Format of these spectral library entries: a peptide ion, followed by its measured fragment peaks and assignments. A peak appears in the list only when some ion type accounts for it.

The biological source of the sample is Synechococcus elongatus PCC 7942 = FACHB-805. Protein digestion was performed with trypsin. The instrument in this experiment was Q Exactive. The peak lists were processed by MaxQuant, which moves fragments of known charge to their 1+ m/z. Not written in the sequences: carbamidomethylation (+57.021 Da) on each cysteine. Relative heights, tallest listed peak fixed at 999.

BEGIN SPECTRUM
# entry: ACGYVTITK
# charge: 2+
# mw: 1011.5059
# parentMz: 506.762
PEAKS
129.102 ... 351 (y1-18)
130.086 ... 203 (y1-17)
133.043 ... 230 (imm(C(cam)))
136.076 ... 481 (imm(Y))
147.113 ... 347 (y1)
173.128 ... 70 (internal VT-28)
187.144 ... 180 (internal TI-28)
193.098 ... 108 (internal GY-28)
201.123 ... 133 (internal VT)
204.080 ... 519 (a2)
215.140 ... 68 (internal TI)
218.059 ... 190 (internal CG)
221.092 ... 229 (internal GY)
230.150 ... 103 (y2-18)
232.074 ... 544 (b2)
248.160 ... 765 (y2)
289.097 ... 153 (b3)
316.188 ... 86 (internal TIT)
320.160 ... 203 (internal GYV)
346.177 ... 59 (internal YVT-18)
361.245 ... 216 (y3)
364.187 ... 44 (internal YVT)
381.122 ... 144 (internal CGY)
415.252 ... 62 (internal VTIT)
421.208 ... 292 (internal GYVT)
462.295 ... 408 (y4)
561.359 ... 391 (y5)
724.424 ... 159 (y6)
781.444 ... 999 (y7)
END SPECTRUM
Posterior probability: 0.99

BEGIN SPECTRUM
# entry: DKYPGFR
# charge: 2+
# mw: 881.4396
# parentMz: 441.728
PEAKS
112.087 ... 99 (imm(R-17))
120.081 ... 195 (imm(F))
136.076 ... 401 (imm(Y))
155.081 ... 46 (internal PG)
158.092 ... 61 (y1-17)
175.119 ... 189 (y1)
226.118 ... 241 (b2-18)
227.103 ... 42 (b2-17)
244.129 ... 182 (b2)
302.148 ... 40 (internal PGF)
389.182 ... 109 (b3-18)
407.192 ... 137 (b3)
459.234 ... 111 (y4-17)
476.261 ... 999 (y4)
622.304 ... 27 (y5-17)
639.325 ... 387 (y5)
END SPECTRUM
Posterior probability: 0.95

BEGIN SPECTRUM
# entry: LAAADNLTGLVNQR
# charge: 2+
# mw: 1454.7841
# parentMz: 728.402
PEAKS
115.087 ... 135 (internal AA-28)
141.066 ... 100 (internal TG-18)
143.082 ... 134 (internal AA)
157.134 ... 408 (a2)
158.092 ... 102 (y1-17)
159.076 ... 94 (internal TG)
175.119 ... 519 (y1)
185.129 ... 771 (b2)
187.071 ... 111 (internal AD)
214.119 ... 77 (internal VN)
215.139 ... 70 (internal LT)
228.134 ... 106 (internal NL)
256.166 ... 419 (b3)
258.109 ... 84 (internal AAD)
303.178 ... 83 (y2)
343.163 ... 71 (internal DNL)
417.220 ... 234 (y3)
516.293 ... 262 (y4)
539.246 ... 100 (b6-17)
629.374 ... 90 (y5)
686.393 ... 574 (y6)
787.440 ... 999 (y7)
900.529 ... 283 (y8)
1014.570 ... 282 (y9)
1129.595 ... 297 (y10)
1200.629 ... 141 (y11)
END SPECTRUM
Posterior probability: 0.99